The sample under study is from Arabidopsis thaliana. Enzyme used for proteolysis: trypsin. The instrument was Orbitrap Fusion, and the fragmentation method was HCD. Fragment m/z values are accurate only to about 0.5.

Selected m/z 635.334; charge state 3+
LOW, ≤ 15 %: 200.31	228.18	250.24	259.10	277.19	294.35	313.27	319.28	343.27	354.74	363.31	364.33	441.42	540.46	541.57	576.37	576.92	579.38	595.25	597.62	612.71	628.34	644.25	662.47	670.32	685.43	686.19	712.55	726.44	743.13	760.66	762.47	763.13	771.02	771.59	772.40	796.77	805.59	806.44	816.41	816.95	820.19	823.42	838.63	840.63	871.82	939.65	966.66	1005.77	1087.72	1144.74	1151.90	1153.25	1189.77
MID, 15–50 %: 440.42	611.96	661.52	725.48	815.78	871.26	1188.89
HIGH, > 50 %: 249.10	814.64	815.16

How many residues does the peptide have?
17 residues in total.

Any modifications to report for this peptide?
No, none to report.

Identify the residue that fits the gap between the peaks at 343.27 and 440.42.
gap=97.15; residue=proline (P); residue mass=97.05

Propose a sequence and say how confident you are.
1. YLSGNFAPIRDETPPVK 99%

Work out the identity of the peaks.
y3+ 343.27, y4+ 440.42, y5+ 541.57, y10+ 1151.90, y10++ 576.37, y11++ 611.96, y12++ 685.43, y14++ 771.02, y15++ 814.64, y16++ 871.26, b2+ 277.19, a2+ 249.10, a7+ 725.48, y4+ iso1 441.42

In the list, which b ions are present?
b2.

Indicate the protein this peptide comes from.
Carotenoid 9,10(9',10')-cleavage dioxygenase 1 (CCD1, O65572), residues 47 to 63 (other genes whose proteins hold it: 2).